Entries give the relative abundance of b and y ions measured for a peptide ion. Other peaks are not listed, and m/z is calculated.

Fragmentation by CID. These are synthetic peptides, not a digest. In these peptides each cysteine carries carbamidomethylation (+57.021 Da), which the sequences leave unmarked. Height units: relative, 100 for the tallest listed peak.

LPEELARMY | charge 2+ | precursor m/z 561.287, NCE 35
182.081 19 y1
211.144 5 b2
313.122 3 y2
327.176 1 y5^2
340.187 1 b3
391.697 2 y6^2
405.229 7 b7^2
456.218 44 y7^2
469.223 11 y3
469.229 11 b4
470.750 65 b8^2
504.745 100 y8^2
540.260 23 y4
582.313 2 b5
653.344 6 y5
653.350 6 b6
782.387 5 y6
809.452 6 b7
911.429 13 y7
940.492 25 b8
1008.482 4 y8

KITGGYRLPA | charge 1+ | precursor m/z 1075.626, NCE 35
300.192 1 y3
343.234 1 b3
400.255 1 b4
456.293 3 y4
457.277 2 b5
619.356 6 y5
620.340 9 b6
676.378 4 y6
733.399 13 y7
776.441 100 b7
834.447 8 y8
889.525 44 b8
947.531 5 y9
986.578 33 b9

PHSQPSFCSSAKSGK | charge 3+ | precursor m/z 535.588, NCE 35
204.134 2 y2
235.119 25 b2
274.135 2 b5^2
289.169 2 y6^2
291.166 3 y3
317.651 3 b6^2
322.151 1 b3
332.685 3 y7^2
391.185 5 b7^2
412.700 8 y8^2
419.261 3 y4
450.210 8 b4
471.200 6 b8^2
486.234 9 y9^2
490.298 6 y5
529.750 100 y10^2
547.262 2 b5
558.232 1 b10^2
577.330 7 y6
578.277 33 y11^2
634.294 10 b6
642.306 2 y12^2
657.798 3 b12^2
664.362 20 y7
685.822 81 y13^2
701.314 4 b13^2
729.825 8 b14^2
781.363 6 b7
824.393 10 y8
941.393 1 b8
971.461 3 y9
1028.425 1 b9
1058.494 1 y10
1115.458 1 b10
1155.546 2 y11
1186.495 1 b11
1283.605 1 y12

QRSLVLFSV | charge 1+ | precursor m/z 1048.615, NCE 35
372.199 1 b3
465.271 13 y4
485.283 5 b4
564.339 4 y5
584.352 16 b5
697.436 13 b6
764.455 1 y7
844.504 22 b7
920.556 2 y8
931.536 100 b8

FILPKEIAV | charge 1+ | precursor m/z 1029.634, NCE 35
374.244 1 b3
431.250 1 y4
471.297 1 b4
559.345 3 y5
599.392 3 b5
656.398 100 y6
728.434 34 b6
769.482 26 y7
841.518 93 b7
882.566 1 y8
912.555 66 b8

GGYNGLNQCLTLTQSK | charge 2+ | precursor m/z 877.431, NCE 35
278.114 3 b3
362.203 8 y3
392.156 3 b4
449.178 2 b5
463.251 36 y4
539.782 2 y9^2
562.262 3 b6
576.335 24 y5
653.345 5 y11^2
676.305 10 b7
677.383 53 y6
681.856 15 y12^2
738.877 32 y13^2
790.467 15 y7
804.363 15 b8
820.409 8 y14^2
848.920 100 y15^2
950.498 28 y8
964.394 7 b9
1077.478 17 b10
1078.556 31 y9
1178.526 8 b11
1192.599 63 y10
1291.610 24 b12
1305.683 8 y11
1362.705 17 y12
1392.658 11 b13
1520.716 10 b14
1607.748 3 b15
1639.811 1 y14

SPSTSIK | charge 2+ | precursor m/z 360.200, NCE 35
147.113 25 y1
185.092 5 b2
260.197 18 y2
268.158 2 y5^2
272.124 3 b3
316.684 79 y6^2
347.229 3 y3
373.172 5 b4
448.277 1 y4
535.309 11 y5
573.288 26 b6
632.361 100 y6

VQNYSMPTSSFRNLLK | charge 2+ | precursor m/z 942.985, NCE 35
342.177 4 b3
373.281 2 y3
482.782 1 y8^2
487.324 3 y4
505.241 6 b4
533.306 1 y9^2
581.833 3 y10^2
592.273 3 b5
643.425 9 y5
647.353 9 y11^2
699.827 5 b12^2
723.313 7 b6
756.849 4 b13^2
772.401 11 y13^2
790.493 9 y6
813.391 10 b14^2
820.366 7 b7
829.422 38 y14^2
869.933 11 b15^2
877.525 10 y7
893.451 9 y15^2
921.413 12 b8
964.557 6 y8
1008.445 2 b9
1065.605 3 y9
1095.478 1 b10
1162.658 100 y10
1242.546 1 b11
1293.698 18 y11
1380.730 23 y12
1398.647 6 b12
1512.690 4 b13
1543.794 3 y13
1625.774 7 b14
1657.837 4 y14
1738.858 5 b15

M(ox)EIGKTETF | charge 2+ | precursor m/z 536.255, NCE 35
166.086 21 y1
267.134 21 y2
277.085 44 b2
288.147 1 b5^2
313.163 1 y5^2
390.169 73 b3
396.177 5 y3
398.216 3 y7^2
403.192 5 b7^2
447.191 5 b4
453.715 63 b8^2
462.737 16 y8^2
497.224 8 y4
575.286 5 b5
625.319 7 y5
676.333 5 b6
682.341 100 y6
795.425 64 y7
805.376 29 b7
906.424 37 b8
924.467 4 y8